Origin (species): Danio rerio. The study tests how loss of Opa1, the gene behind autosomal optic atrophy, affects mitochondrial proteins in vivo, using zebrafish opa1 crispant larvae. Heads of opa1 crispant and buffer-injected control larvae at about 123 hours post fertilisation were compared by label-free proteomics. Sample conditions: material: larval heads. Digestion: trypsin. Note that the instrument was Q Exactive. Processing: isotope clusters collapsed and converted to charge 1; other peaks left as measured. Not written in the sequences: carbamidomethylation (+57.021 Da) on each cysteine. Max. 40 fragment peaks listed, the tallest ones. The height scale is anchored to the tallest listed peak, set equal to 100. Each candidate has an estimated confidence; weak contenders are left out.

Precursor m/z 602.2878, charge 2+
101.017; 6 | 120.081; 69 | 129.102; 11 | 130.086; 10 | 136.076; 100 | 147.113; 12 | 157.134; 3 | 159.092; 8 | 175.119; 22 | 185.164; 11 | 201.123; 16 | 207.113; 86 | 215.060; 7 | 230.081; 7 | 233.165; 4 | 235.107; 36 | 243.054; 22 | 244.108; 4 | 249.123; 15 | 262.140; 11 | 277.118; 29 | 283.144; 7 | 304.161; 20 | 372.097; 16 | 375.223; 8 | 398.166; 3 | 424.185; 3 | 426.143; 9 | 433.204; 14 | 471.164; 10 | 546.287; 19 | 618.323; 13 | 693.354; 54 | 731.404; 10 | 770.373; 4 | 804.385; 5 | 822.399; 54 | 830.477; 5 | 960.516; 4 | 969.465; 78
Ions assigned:
m/z 120.081: immonium F
m/z 136.076: immonium Y
m/z 175.119: y1
m/z 207.113: a2
m/z 235.107: b2
m/z 249.123: int FE-CO
m/z 277.118: int FE
m/z 304.161: y2
m/z 424.185: int FEF
m/z 433.204: y3
m/z 546.287: y4
m/z 693.354: y5
m/z 804.385: y6-H2O
m/z 822.399: y6
m/z 969.465: y7
First choice: AYFEFIEER 99%
Modifications: none; Calculated monoisotopic mass: 1202.5608 Da; Mass error: +0.2 ppm; Share of listed intensity explained: 73%; Cleavages seen: 7 of 8; Precursor neutral mass: 1202.561 Da